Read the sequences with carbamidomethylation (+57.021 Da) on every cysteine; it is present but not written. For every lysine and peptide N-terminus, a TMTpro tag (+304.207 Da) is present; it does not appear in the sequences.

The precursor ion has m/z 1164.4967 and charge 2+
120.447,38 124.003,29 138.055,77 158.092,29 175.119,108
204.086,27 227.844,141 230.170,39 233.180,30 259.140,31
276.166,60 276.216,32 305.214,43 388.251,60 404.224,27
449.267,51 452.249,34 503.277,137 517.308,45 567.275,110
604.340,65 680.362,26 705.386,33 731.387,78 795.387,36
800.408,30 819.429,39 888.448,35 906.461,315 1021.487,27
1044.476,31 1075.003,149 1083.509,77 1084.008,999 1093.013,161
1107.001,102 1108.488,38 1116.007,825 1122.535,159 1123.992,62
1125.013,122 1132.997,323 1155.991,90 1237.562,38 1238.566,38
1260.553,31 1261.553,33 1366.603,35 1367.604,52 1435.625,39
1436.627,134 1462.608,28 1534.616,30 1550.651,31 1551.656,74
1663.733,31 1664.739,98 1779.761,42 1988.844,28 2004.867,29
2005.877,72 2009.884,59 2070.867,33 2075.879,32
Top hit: M(ox)DIDS(ph)EDTDSNTSLQTR, almost certain, 99%
Modifications: oxidation on M1 and phosphorylation on S5
Elemental formula: C82[13C]7H148N23[15N]2O43PS
Theoretical neutral mass: 2326.9797 Da
Mass error: -0.4 ppm
Intensity explained: 30%
Backbone bonds with an ion: 16 of 16
Protein: Cysteine-rich protein 2-binding protein (KAT14, Q9H8E8)
Explained peaks: [(158.09, "y1-NH3"), (175.12, "y1"), (259.14, "y2-NH3"), (276.17, "y2"), (305.21, "cleaved tag"), (404.22, "y3"), (452.25, "b1"), (503.28, "b2-CH4SO"), (517.31, "y4"), (567.28, "b2"), (604.34, "y5"), (680.36, "b3"), (705.39, "y6"), (731.39, "b4-CH4SO"), (795.39, "b4"), (819.43, "y7"), (888.45, "y8-H2O"), (906.46, "y8"), (1021.49, "y9"), (1122.54, "y10"), (1155.99, "prec-NH3++"), (1237.56, "y11"), (1238.57, "y11 iso1"), (1366.60, "y12"), (1367.60, "y12 iso1"), (1435.63, "y13-H3PO4"), (1550.65, "y14-H3PO4"), (1663.73, "y15-H3PO4")]

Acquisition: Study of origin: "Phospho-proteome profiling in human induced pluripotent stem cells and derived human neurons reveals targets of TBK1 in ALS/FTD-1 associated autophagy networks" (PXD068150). Species sampled: Homo sapiens. Cell pellets lysed in guanidine HCl, reduced, alkylated, LysC/trypsin digested, TMTpro 18-plex labelled and pooled; TiO2 phosphopeptide enrichment with flow-through kept; high-pH reversed-phase fractionation; Orbitrap LC-MS/MS with HCD MS2. Digestion of the proteins employed trypsin. Frag. method: HCD.